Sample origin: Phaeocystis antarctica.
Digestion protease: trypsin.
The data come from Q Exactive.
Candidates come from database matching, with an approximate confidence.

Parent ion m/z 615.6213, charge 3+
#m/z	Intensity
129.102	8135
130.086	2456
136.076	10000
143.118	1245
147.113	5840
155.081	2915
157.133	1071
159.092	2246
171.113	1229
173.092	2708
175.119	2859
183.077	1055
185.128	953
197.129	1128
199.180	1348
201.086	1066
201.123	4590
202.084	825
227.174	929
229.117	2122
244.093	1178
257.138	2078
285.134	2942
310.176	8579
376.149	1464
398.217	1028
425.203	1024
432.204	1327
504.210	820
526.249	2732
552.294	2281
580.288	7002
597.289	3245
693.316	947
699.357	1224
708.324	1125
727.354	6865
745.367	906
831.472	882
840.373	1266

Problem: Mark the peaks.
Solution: y1 (147.113) | y2 (310.176) | y3 (425.203) | y4 (526.249) | y5 (597.289) | y7 (840.373) | b2 (201.086) | b6 (745.367) | y1-H2O (129.102) | y1-NH3 (130.086) | y6-NH3 (708.324) | b2-H2O (183.077) | b5-H2O (580.288) | b6-H2O (727.354) | a2 (173.092) | int AL-CO (157.133) | int AL (185.128) | int DQ (244.093) | int FH-CO (257.138) | int FH (285.134) | int PYD (376.149) | int LFH (398.217) | int FHF (432.204) | int PYDQ (504.210) | Imm-Y (136.076)

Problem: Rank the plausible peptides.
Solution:
#1 EALFHFPYDQATDYK (0.99)

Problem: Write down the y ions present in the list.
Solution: y1, y2, y3, y4, y5 and y7.

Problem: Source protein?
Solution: Uncharacterized protein (PANT1444_LOCUS16437, A0A7S0F3D2), residues 74 to 88.

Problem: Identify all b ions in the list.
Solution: b2 and b6.

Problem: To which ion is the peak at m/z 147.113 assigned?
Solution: The ion observed at m/z 147.113 is y1. It represents the last residue (K), charge 1+.